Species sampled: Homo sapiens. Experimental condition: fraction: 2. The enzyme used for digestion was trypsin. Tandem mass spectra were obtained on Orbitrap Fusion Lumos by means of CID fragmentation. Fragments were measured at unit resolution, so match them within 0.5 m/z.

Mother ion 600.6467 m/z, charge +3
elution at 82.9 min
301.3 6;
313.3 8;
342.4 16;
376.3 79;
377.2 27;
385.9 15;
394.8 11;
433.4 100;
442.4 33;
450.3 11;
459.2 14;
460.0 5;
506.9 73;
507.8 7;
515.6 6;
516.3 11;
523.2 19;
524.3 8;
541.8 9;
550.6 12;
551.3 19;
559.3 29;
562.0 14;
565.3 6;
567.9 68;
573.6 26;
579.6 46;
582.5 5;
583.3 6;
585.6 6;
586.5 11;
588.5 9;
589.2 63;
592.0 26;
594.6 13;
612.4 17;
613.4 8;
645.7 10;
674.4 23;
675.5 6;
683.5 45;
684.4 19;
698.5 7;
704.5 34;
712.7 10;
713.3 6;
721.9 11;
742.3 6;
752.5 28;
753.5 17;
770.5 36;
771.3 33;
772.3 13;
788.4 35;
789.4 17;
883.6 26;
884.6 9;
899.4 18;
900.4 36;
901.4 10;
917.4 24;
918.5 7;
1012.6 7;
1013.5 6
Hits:
1. (tmt)-APTLASLENC(triox)M(ox)K(tmt) (90%)
Calculated monoisotopic mass: 1798.9211 Da
Precursor error: -1.6 ppm
Explained intensity: 58%
Bonds covered: 8 of 11
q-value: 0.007
Source protein: Translocation protein SEC63 homolog (SEC63, Q9UGP8)
Residues: 357-368
Protein's organism: Homo sapiens
Measured neutral mass: 1798.918 Da
Stretches of unproven order: P2-L4, C10-M11
Peak assignments: y1 +K(tmt) at 376.3 | y3 +C(triox)M(ox) at 674.4 | y4 +N at 788.4 | y4²⁺ at 394.8 | y5 +E at 917.4 | y5²⁺ at 459.2 | y6²⁺ +L at 515.6 | y7²⁺ +S at 559.3 | b1 +(tmt)-A at 301.3 | b4 +PTL at 612.4 | b5 +A at 683.5 | b6 +S at 770.5 | b6²⁺ at 385.9 | b7 +L at 883.6 | b7²⁺ at 442.4 | b8 +E at 1012.6 | b8²⁺ at 506.9 | y5-H2O at 899.4 | y5-NH3 at 900.4 | b6-H2O at 752.5 | b7-H2O²⁺ at 433.4 | y1 iso1 at 377.2 | b4 iso1 at 613.4 | y3 iso1 at 675.5 | b5 iso1 at 684.4 | b6-H2O iso1 at 753.5 | y4 iso1 at 789.4 | b7 iso1 at 884.6 | y5-NH3 iso1 at 901.4 | y5 iso1 at 918.5